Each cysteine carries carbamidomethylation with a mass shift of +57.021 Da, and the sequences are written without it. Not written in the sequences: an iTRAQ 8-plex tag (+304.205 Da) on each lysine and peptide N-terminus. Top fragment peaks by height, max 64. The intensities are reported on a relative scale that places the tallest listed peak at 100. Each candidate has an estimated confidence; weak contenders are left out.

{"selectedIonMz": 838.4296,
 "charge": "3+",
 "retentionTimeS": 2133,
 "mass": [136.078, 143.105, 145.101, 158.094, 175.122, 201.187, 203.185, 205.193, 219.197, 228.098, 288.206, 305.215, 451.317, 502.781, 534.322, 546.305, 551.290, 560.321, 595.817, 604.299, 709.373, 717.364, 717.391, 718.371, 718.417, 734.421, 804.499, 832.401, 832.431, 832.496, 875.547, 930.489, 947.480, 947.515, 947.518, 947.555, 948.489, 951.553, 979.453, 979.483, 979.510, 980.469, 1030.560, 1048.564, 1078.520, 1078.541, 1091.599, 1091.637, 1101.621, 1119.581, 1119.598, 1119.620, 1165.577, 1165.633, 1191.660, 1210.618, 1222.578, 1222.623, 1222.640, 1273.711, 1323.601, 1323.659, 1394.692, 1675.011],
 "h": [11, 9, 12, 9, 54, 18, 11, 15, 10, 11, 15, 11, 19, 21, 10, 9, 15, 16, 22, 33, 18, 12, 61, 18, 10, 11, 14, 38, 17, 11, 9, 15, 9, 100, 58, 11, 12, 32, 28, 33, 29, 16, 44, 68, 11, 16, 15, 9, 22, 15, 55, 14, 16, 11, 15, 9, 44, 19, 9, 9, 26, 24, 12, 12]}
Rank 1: RGTGGVDTAATGSVFDISNLDR (99%)
Mods: only the fixed ones; Formula: C98[13C]7H173N32[15N]O38; Calculated monoisotopic mass: 2512.2824 Da; Precursor error: -6.2 ppm; Backbone bonds with an ion: 13 of 21; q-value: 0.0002; From protein: Creatine kinase U-type, mitochondrial (CKMT1B, A0ABI8ACP1); Species: Felis catus; Neutral mass: 2512.267 Da; Residues the ladder does not order: R1-V6, S18-D21
Marked peaks:
m/z 1048.564: b8
m/z 717.391: y6
m/z 947.518: b7
m/z 1119.598: b9
m/z 175.122: y1
m/z 1030.560: b8-H2O
m/z 832.401: y16-H2O++
m/z 604.299: y5
m/z 979.483: y8
m/z 1323.659: y12
m/z 595.817: b10++
m/z 1222.623: y11
m/z 709.373: b13-H2O++
m/z 718.371: b13++
m/z 832.431: y7
m/z 1078.541: y9
m/z 1165.577: y10
m/z 930.489: b7-NH3
m/z 804.499: a6
m/z 1394.692: y13
m/z 832.496: b6
m/z 158.094: y1-NH3

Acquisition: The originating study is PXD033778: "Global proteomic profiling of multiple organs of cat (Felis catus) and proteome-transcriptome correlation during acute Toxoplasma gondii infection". Organism of origin: Felis catus. Experimental condition: time: 7 days post-infection. The digesting enzyme was trypsin. MS/MS acquired on TripleTOF 5600.